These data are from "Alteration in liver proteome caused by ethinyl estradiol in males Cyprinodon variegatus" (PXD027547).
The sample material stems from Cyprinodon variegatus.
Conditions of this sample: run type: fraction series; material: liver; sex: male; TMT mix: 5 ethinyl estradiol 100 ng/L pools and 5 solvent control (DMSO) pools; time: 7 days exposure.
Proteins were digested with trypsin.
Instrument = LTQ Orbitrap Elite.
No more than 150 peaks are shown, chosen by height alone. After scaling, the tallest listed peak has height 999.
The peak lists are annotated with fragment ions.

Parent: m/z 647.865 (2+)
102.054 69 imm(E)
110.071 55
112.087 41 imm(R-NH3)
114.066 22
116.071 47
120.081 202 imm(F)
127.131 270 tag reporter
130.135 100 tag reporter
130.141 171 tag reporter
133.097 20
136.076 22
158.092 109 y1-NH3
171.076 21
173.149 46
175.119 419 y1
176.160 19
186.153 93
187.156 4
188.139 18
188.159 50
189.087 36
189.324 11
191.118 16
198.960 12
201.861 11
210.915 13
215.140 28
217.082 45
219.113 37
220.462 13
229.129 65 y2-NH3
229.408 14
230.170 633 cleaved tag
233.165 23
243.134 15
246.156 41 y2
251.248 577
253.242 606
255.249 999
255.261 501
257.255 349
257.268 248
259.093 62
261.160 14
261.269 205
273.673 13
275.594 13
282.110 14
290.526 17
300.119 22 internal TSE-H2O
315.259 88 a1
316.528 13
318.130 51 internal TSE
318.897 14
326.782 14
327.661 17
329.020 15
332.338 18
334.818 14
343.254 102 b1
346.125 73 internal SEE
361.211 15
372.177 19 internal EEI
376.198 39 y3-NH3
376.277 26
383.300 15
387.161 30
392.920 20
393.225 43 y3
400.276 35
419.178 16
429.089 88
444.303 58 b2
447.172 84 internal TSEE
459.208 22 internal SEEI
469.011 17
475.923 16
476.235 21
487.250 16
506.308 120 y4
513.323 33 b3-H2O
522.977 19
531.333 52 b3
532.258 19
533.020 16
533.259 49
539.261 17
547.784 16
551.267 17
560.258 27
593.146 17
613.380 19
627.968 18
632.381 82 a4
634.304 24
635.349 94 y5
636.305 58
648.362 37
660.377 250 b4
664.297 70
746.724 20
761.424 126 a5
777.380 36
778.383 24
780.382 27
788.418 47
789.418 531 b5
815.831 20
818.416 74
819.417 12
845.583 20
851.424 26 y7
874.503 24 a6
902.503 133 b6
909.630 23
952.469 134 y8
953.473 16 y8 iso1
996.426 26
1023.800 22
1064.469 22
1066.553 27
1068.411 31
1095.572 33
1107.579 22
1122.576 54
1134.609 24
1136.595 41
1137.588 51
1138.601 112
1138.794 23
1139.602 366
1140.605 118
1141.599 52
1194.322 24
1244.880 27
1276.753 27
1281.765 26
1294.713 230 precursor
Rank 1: (tmt)-LTSEEIFAR
ID confidence: near certain
Modified residues: a TMT 6/10/11-plex tag on the N-terminus
Molecular formula: C55[13C]4H96N13[15N]O18
Theoretical neutral mass: 1293.7132 Da
Backbone bonds with an ion: 8 of 8
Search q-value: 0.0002
Order not shown by the fragments: none